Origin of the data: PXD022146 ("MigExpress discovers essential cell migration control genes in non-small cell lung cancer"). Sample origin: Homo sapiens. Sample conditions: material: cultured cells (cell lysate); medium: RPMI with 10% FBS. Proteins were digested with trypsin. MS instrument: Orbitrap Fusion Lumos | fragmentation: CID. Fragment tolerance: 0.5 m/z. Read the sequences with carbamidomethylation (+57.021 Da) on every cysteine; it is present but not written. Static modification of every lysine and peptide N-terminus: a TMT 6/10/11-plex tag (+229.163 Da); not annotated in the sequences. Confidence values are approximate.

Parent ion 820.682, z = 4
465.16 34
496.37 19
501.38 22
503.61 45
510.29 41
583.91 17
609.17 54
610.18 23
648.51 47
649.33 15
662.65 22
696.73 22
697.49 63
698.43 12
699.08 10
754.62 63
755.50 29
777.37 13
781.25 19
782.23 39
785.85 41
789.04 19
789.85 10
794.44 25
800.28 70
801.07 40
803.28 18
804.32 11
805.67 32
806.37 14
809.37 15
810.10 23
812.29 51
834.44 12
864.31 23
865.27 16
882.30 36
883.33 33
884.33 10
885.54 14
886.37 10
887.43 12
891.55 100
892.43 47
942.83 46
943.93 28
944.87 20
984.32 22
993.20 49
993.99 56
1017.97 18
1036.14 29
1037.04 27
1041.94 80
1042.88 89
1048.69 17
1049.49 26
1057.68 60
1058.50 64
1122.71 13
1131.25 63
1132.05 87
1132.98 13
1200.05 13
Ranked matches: {"TYDATTHFETTCDDIKNIYKR": "99%"}
Mods: only the fixed ones
Formula: C136[13C]12H230N33[15N]3O45S
Backbone bonds with an ion: 8 of 20
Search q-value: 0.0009
Source protein: Rab GDP dissociation inhibitor beta (GDI2, P50395)
Residues: 403-423
Observed mass: 3278.699 Da
Residues the ladder does not order: T1-D3, A4-T5, T11-K20
Peak annotations: 510.29 b7^2, 583.91 b8^2, 609.17 b3, 610.18 b3 iso1, 648.51 b9^2, 662.65 y12^3, 699.08 b10^2, 754.62 y14^3 or y8^2, 781.25 b5, 800.28 y15^3, 882.30 b6, 942.83 y11^2, 993.20 y12^2, 1036.14 b20^3, 1057.68 y13^2, 1131.25 y14^2, 1200.05 y15^2